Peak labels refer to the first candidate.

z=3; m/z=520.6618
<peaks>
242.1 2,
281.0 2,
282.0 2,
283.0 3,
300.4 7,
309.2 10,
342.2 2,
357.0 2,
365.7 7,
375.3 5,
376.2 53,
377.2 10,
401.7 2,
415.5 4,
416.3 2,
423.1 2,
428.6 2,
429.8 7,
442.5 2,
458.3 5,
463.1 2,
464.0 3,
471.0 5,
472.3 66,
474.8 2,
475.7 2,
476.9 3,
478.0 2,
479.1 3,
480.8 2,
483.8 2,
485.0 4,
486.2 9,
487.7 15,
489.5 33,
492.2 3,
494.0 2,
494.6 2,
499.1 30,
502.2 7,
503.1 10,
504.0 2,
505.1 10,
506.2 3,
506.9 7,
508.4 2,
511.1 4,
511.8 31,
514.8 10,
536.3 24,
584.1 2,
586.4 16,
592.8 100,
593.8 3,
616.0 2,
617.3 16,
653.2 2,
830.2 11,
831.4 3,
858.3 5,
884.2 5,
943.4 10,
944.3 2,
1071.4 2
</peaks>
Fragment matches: 309.2 -> y3++; 365.7 -> y4++; 376.2 -> y1; 377.2 -> y1 M+1; 472.3 -> b6++; 487.7 -> y6++; 489.5 -> y2; 514.8 -> prec-H2O+++; 536.3 -> b7++; 586.4 -> b3; 592.8 -> b8++; 617.3 -> y3; 830.2 -> b5; 831.4 -> b5 M+1; 943.4 -> b6; 944.3 -> b6 M+1
Best hit: [TMT6plex]-WAVPFIQIK[TMT6plex]
P(correct): 99%
Modified residues: a TMT 6/10/11-plex tag on the N-terminus and a TMT 6/10/11-plex tag on K9
Explained intensity: 63%
Cleavages seen: 5 of 8
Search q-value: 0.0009
Protein's organism: Mus musculus

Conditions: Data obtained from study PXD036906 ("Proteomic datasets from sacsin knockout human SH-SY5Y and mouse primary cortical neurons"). The sample was sourced from Mus musculus. Digestion was done with trypsin. Fragmented by CID. Fragments were measured at unit resolution, so match them within 0.5 m/z.